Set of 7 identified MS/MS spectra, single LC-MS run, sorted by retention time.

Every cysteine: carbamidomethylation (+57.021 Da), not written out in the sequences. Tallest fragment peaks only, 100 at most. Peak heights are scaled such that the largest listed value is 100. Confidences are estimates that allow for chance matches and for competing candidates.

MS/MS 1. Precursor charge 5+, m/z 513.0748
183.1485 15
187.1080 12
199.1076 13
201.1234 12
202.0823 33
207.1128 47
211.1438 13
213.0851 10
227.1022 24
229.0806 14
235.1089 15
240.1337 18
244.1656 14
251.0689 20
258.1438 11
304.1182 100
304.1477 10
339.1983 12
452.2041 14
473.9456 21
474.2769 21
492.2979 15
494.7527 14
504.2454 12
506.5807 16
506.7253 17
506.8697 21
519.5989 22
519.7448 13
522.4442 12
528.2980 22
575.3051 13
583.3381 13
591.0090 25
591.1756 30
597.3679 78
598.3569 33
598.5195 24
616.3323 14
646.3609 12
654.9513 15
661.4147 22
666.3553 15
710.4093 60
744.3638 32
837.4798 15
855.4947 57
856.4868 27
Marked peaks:
b(2): 202.08
y(2)-18: 258.14
y(12)^3+: 473.95
y(12)^3+ iso1: 474.28
y(8)^2+: 492.30
y(13)^3+: 528.30
y(10)^2+: 597.37
y(12)^2+: 710.41
b(7): 744.36
y(7)-18: 837.48
y(7): 855.49
Likeliest peptide: SNVKPSMYAYPEPLKPPKKEEK isolated at M+1
Estimated confidence: fairly confident, 90%
Mods: none
Intensity explained: 33%
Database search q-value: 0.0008

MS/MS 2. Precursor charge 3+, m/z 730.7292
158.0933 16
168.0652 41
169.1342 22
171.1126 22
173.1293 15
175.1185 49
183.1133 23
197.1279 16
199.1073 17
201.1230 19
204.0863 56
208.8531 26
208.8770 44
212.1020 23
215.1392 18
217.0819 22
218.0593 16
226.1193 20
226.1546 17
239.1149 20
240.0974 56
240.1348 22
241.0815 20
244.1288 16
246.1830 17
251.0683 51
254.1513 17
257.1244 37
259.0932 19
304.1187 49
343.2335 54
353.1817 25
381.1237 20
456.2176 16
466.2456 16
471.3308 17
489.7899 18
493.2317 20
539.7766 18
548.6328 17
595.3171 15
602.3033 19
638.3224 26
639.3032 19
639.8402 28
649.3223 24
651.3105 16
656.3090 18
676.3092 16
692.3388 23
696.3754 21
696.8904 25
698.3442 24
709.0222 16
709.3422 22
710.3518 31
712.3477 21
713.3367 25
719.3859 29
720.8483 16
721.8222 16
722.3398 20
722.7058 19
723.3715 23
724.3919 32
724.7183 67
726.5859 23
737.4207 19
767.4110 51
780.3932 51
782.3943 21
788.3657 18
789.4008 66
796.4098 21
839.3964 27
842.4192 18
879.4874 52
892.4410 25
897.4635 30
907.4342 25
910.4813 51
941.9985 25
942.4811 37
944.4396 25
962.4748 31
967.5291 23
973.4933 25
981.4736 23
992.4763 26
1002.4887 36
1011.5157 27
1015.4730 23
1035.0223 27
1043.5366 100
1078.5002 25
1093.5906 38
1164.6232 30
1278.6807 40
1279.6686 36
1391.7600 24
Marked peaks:
b(2)-18: 239.11
b(2)-17: 240.10
y(2): 246.18
b(2): 257.12
y(3): 343.23
b(3)-17: 353.18
y(4): 471.33
y(9)^2+: 489.79
b(6)-18: 638.32
b(6)-17: 639.30
y(12)^2+: 639.84
y(13)^2+: 696.38
b(7)-17: 710.35
prec-18^3+: 724.39
prec-17^3+: 724.72
y(6): 737.42
y(15)^2+: 767.41
b(8)-18: 780.39
y(8): 879.49
y(18)^2+: 910.48
y(10): 1093.59
y(11): 1164.62
y(12): 1278.68
y(13): 1391.76
Likeliest peptide: QQLGTQAALNADVAAHEKPVK isolated at M+1
Estimated confidence: confident, 99%
Mods: none
Intensity explained: 30%
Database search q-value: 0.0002

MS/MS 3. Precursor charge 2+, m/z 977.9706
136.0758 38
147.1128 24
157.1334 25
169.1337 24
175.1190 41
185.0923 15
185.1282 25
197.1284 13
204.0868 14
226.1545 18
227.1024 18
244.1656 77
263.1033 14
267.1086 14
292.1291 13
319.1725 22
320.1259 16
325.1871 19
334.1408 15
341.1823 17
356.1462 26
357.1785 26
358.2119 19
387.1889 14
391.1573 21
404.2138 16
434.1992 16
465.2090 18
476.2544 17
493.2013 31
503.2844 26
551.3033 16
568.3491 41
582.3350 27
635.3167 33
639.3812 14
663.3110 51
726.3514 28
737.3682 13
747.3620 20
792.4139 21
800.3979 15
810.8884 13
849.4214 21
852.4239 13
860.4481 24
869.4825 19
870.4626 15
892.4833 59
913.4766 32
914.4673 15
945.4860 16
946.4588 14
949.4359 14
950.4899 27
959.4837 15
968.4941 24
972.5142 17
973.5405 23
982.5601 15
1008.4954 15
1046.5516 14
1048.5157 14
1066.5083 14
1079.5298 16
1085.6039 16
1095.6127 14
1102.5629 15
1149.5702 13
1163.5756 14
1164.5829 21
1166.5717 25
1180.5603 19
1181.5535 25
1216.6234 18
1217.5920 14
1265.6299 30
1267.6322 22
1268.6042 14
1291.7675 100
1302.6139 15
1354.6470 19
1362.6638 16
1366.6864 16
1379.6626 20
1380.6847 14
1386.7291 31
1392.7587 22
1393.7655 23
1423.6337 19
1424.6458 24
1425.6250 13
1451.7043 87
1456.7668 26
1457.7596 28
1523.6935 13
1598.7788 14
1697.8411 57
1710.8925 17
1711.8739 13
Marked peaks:
immonium Y: 136.08
y(1): 147.11
a(2): 157.13
b(2): 185.13
b(4): 357.18
y(3)-17: 387.19
y(3): 404.21
y(4): 503.28
y(13)^2+: 726.35
y(8): 950.49
y(9): 1079.53
y(10): 1166.57
y(11): 1267.63
y(12): 1354.65
y(13): 1451.70
y(14): 1598.78
Likeliest peptide: AIGDFPSTSEGYQVVQEK
Estimated confidence: confident, 99%
Mods: none
Intensity explained: 19%
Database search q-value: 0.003
Peptide ends: one end was not made by the enzyme

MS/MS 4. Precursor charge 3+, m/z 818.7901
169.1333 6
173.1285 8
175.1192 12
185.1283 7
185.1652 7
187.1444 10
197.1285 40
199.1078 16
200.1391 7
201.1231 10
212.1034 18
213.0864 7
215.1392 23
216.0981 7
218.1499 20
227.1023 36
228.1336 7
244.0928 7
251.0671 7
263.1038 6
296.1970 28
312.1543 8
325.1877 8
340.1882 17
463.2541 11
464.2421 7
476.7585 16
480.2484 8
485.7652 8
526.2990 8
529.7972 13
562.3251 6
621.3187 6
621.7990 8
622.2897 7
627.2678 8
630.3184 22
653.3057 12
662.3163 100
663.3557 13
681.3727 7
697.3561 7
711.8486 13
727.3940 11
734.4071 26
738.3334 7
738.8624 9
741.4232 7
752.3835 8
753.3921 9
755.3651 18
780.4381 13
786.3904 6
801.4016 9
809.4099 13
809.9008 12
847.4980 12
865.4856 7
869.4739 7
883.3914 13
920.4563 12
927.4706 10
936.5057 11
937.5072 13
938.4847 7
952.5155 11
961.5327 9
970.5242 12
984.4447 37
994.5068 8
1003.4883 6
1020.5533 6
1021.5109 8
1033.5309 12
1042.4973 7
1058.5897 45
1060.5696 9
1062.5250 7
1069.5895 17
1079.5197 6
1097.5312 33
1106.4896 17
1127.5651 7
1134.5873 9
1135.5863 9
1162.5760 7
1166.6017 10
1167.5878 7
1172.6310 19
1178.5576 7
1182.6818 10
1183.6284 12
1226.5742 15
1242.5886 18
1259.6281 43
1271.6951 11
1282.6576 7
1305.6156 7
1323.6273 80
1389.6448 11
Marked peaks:
b(2): 185.13
b(3)-17: 296.20
internal-PNI: 325.19
y(4): 463.25
b(9)-18^2+: 476.76
b(9)^2+: 485.77
b(10)-18^2+: 526.30
y(10)^2+: 529.80
y(5): 562.33
y(7): 734.41
b(7): 741.42
y(8): 847.50
b(8): 869.47
b(9)-18: 952.52
y(9): 961.53
b(9): 970.52
y(10): 1058.59
b(10): 1069.59
y(11): 1172.63
b(11): 1182.68
y(12): 1271.70
Likeliest peptide: ALKEEGIQTVLVNPNIATVQTSK isolated at M+1
Estimated confidence: confident, 99%
Mods: none
Intensity explained: 21%
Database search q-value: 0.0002

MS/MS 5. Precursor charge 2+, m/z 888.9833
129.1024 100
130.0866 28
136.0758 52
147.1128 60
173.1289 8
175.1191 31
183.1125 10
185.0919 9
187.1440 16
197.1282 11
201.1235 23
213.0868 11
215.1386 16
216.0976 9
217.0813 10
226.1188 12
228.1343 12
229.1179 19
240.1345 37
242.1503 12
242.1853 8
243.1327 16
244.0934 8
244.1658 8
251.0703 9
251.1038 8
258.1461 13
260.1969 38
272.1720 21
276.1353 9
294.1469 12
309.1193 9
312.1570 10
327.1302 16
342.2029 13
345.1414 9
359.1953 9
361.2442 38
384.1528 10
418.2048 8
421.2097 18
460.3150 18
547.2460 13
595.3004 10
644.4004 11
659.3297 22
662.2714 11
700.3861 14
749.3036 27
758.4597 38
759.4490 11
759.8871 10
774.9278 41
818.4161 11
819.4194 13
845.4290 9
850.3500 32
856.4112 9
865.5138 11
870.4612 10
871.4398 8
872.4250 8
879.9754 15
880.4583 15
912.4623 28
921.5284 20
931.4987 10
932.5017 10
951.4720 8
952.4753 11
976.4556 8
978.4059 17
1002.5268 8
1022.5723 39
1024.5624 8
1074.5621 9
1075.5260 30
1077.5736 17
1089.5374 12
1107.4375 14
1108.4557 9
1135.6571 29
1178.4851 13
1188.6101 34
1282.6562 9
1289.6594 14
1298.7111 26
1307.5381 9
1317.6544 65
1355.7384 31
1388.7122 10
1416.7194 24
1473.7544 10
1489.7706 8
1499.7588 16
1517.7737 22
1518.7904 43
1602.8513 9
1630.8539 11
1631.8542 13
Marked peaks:
immonium Y: 136.08
y(1): 175.12
b(2)-18: 240.13
b(2): 258.15
y(2): 272.17
b(3): 421.21
y(6): 758.46
y(7): 921.53
y(8): 1022.57
y(9): 1135.66
y(10): 1298.71
y(11): 1355.74
y(12): 1518.79
Likeliest peptide: EKYGYLTYPYLIPR isolated at M+1
Estimated confidence: fairly confident, 90%
Mods: none
Intensity explained: 22%
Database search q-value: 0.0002

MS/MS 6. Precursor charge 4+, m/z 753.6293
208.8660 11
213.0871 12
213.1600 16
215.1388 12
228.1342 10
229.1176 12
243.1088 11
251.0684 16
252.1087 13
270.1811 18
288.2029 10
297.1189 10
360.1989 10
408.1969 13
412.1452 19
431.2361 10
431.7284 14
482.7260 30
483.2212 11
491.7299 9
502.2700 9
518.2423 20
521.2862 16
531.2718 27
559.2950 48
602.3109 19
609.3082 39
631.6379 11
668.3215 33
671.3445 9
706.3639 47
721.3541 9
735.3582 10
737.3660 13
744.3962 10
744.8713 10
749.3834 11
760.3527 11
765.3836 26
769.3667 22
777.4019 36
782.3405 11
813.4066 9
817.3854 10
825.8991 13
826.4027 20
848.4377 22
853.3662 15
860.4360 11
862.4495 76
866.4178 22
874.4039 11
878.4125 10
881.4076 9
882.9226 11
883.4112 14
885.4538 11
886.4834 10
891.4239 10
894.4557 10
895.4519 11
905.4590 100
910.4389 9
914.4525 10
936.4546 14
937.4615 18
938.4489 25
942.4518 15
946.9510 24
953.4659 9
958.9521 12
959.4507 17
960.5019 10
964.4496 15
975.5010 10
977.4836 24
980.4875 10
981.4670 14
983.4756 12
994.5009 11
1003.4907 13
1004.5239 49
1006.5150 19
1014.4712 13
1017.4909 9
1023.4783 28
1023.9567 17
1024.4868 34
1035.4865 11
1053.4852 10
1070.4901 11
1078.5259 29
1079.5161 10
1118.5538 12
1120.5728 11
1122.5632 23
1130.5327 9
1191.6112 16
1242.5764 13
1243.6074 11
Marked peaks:
internal-VGA: 228.13
b(2): 252.11
internal-GVI: 270.18
y(3): 360.20
b(4): 408.20
y(4): 431.24
y(5): 502.27
b(5): 521.29
y(6): 559.30
b(17)^3+: 631.64
b(6): 668.32
y(7): 706.36
b(20)^3+: 721.35
b(14)-18^2+: 760.35
b(14)^2+: 769.37
y(8): 777.40
b(15)-17^2+: 817.39
b(15)^2+: 825.90
b(15)^2+ iso1: 826.40
y(9): 848.44
b(25)^3+: 860.44
b(16)-17^2+: 874.40
b(16)^2+: 882.92
y(10): 905.46
b(17)-17^2+: 938.45
b(17)^2+: 946.95
b(18)^2+: 1003.49
y(11): 1004.52
Likeliest peptide: NHGVIM(+15.99)PDANKENTINQLVGAAFGAAGQR isolated at M+2
Estimated confidence: confident, 98%
Mods: oxidation on M6
Intensity explained: 36%
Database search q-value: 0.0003

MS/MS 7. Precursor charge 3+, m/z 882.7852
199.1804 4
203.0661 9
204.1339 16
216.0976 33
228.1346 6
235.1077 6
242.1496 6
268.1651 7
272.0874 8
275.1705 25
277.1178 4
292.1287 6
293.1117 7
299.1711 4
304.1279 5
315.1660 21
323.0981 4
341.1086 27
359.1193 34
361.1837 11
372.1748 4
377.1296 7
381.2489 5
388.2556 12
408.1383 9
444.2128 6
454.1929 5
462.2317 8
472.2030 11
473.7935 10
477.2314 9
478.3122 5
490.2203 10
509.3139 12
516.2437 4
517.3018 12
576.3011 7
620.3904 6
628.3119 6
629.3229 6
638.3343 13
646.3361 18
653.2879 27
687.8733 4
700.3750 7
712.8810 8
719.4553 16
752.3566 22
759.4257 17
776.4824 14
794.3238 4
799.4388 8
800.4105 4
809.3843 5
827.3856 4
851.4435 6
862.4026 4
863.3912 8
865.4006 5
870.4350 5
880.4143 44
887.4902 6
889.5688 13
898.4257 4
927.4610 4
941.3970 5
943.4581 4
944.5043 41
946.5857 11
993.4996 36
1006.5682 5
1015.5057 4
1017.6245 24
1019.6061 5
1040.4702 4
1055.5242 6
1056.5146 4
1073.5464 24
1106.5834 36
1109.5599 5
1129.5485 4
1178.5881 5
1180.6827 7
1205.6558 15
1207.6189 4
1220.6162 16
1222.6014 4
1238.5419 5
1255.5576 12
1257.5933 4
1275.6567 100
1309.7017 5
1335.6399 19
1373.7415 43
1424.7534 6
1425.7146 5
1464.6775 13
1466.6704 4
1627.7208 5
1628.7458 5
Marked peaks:
y(2): 204.13
internal-AVG: 228.13
internal-AAV: 242.15
y(3): 275.17
internal-GAY: 292.13
internal-GQL: 299.17
y(6)-17^2+: 315.17
internal-LEE: 372.17
y(4): 388.26
internal-YED: 408.14
b(10)^2+: 473.79
b(4): 478.31
b(11)^2+: 509.31
y(5): 517.30
b(6): 620.39
y(6)-17: 629.32
y(6): 646.34
b(14)^2+: 712.88
b(7): 719.46
y(7): 759.43
b(8): 776.48
b(17)-18^2+: 870.44
y(8): 887.49
b(9): 889.57
y(9): 944.50
b(10): 946.59
b(11): 1017.62
y(10)-18: 1055.52
y(10)-17: 1056.51
y(10): 1073.55
b(12): 1180.68
y(11): 1220.62
y(12): 1335.64
b(14): 1424.75
y(13): 1464.68
y(14): 1627.72
Likeliest peptide: KVHIAAVGIGAYEDFEGQLEEIAGK isolated at M+2
Estimated confidence: fairly confident, 90%
Mods: none
Intensity explained: 37%
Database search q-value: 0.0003

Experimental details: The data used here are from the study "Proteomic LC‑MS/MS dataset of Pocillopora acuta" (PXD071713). Sample from Pocillopora acuta. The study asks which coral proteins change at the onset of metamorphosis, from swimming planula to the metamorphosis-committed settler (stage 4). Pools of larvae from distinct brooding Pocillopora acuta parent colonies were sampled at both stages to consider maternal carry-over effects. Conditions of this sample: material: whole larvae (pool of 10); time: planula larva. Proteolysis was carried out with trypsin. Instrument used: Q Exactive HF. Fragmentation used: HCD.